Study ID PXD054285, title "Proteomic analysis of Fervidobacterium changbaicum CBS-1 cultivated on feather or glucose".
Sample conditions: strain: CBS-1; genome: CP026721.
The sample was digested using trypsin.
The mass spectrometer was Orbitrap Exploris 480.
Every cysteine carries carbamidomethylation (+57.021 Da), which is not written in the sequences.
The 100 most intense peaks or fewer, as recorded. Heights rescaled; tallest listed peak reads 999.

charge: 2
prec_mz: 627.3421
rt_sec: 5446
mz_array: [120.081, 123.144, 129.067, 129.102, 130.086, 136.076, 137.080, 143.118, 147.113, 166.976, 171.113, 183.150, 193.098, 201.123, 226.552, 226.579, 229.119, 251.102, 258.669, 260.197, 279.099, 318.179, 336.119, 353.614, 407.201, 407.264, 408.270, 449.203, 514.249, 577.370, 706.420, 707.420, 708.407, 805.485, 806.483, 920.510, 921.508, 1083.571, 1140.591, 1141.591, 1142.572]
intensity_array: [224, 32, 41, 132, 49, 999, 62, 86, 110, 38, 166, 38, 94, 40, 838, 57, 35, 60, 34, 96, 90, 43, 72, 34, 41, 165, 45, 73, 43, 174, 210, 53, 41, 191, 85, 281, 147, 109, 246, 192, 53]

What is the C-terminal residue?
K = lysine.

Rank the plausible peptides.
LGYN[Deamidated]VEGLFLK
Estimated confidence: 0.99

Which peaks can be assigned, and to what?
120.081: immonium F, 129.102: y1-H2O, 130.086: y1-NH3, 136.076: immonium Y, 137.080: immonium Y isotope, 143.118: a2, 147.113: y1, 171.113: b2, 201.123: int(VE-CO), 229.119: int(VE), 251.102: int(YN[Deamidated]-CO), 260.197: y2, 279.099: int(YN[Deamidated]), 318.179: int(GLF), 336.119: int(GYN[Deamidated]), 407.264: y3, 408.270: y3 isotope, 449.203: b4, 577.370: y5, 805.485: y7, 806.483: y7 isotope, 920.510: y8, 921.508: y8 isotope, 1083.571: y9, 1140.591: y10, 1141.591: y10 isotope

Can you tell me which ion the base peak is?
Assignment for m/z 136.076: immonium Y, i.e. the immonium ion of tyrosine.

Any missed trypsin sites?
Count: 0.

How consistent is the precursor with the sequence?
By calculation the m/z is 627.3424, which means an error of -0.6 ppm.